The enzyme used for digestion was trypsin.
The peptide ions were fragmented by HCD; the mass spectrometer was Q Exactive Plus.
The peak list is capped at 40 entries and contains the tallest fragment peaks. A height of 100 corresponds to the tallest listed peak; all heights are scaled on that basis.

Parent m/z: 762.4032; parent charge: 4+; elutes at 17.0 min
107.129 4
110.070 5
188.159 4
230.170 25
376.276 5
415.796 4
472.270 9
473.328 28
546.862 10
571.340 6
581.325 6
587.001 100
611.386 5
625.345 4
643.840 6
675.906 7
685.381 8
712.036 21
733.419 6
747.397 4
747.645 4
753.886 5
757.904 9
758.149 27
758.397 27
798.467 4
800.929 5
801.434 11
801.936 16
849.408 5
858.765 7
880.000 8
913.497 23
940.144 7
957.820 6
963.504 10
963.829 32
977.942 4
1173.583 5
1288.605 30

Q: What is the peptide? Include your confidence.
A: [TMT6plex]-GGQVNLDMEDHRDEEYVK[TMT6plex]PK[TMT6plex]
Chance of being right: 99%

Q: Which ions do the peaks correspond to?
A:
y1	376.276
y2	473.328
y3^2	415.796
y5^2	546.862
y6^2	611.386
y7^2	675.906
y8^2	733.419
y10^2	880.000
y10^3	587.001
y11^3	625.345
y13^3	712.036
b3	472.270
b4	571.340
b5	685.381
b6	798.467
b7	913.497
b9	1173.583
b10	1288.605
b15^2	977.942
b18^3	858.765
precursor-H2O^4	757.904
precursor-NH3^4	758.149
imm H	110.070
cleaved tag	230.170
precursor-NH3^4 13C	758.397

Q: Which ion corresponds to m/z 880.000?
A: Peak at m/z 880.000, assigned y10^2: the last 10 residues (HRDEEYVKPK), charge 2+.